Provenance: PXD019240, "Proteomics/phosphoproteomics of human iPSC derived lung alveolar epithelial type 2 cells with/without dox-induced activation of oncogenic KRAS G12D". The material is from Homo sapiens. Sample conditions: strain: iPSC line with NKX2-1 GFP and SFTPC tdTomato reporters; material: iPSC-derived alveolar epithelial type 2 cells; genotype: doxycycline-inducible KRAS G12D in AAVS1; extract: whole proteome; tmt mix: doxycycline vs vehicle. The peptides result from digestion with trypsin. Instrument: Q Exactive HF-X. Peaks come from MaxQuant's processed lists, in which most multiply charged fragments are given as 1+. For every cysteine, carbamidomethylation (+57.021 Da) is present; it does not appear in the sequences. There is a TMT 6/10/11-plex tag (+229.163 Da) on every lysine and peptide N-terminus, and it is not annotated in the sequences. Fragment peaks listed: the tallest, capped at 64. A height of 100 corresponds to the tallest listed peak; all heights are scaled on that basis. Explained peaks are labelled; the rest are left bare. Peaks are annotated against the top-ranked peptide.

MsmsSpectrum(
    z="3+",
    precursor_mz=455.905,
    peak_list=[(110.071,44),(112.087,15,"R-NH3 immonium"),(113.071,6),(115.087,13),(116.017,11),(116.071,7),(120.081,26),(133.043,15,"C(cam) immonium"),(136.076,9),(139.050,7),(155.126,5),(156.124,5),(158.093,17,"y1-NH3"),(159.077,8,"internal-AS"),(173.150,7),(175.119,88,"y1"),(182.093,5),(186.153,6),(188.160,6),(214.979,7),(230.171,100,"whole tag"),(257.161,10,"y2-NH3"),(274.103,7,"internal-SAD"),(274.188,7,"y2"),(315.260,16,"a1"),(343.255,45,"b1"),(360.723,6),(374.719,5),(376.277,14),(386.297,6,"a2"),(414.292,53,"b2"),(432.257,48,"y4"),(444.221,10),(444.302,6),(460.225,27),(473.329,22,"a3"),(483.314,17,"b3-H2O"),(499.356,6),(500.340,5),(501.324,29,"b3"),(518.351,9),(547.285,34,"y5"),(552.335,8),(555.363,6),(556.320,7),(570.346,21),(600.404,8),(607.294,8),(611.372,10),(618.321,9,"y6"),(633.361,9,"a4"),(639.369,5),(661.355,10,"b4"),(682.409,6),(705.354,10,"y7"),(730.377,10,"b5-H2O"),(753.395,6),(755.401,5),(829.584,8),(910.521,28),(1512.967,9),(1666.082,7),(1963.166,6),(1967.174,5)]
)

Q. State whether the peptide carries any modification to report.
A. No modifications to list.

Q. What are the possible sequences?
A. LASCSADGTVR (very high)

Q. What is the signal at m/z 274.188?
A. mz=274.188; ion=y2; description=the last 2 residues (VR), charge 1+

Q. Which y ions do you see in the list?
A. y1, y2, y4, y5, y6 and y7.

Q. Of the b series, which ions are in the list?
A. b1, b2, b3 and b4.

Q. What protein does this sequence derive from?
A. Striatin-4 (STRN4, Q9NRL3), residues 559 to 569.